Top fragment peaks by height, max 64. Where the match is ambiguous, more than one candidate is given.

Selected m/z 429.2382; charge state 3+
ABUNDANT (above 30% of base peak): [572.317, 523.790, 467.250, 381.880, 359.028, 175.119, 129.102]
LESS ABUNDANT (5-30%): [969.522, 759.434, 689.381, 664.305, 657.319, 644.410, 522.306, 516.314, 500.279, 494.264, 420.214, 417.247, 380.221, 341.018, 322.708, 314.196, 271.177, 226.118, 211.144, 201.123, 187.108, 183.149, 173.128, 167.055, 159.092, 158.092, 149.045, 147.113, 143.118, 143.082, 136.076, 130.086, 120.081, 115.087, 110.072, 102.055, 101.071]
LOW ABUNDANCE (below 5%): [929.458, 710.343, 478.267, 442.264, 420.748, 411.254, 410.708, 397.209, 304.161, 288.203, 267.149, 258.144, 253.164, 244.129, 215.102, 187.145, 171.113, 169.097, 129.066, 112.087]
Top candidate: AAPLLRPGGYDR
How sure: very strong
Cleavages seen: 6 of 11; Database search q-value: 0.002; Species: Mus musculus; Neutral mass: 1284.693 Da; Residues whose order the peaks leave open: P7-D11
Assignments:
mz,ion
175.119,y1
664.305,y6
410.708,y7²⁺
467.250,y8²⁺
523.790,y9²⁺
572.317,y10²⁺
381.880,y10³⁺
143.082,b2
158.092,y1-NH3
115.087,a2
112.087,imm R-NH3
136.076,imm Y

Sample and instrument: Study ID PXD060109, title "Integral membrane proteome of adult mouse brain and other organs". The sample was obtained from Mus musculus. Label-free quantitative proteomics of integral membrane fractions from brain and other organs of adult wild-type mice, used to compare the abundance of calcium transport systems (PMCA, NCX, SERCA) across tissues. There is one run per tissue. Membrane preparations extracted with 100 mM Na2CO3 pH 11, pellets solubilized in ComplexioLyte91, short SDS-PAGE, in-gel tryptic digestion; nanoLC C18 reversed-phase, LTQ Orbitrap XL (also Q Exactive HF-X), label-free quantification. Sample details: genotype: wild type; material: forebrain; extract: integral membrane fraction (carbonate-extracted); time: adult. Protein cleavage by trypsin.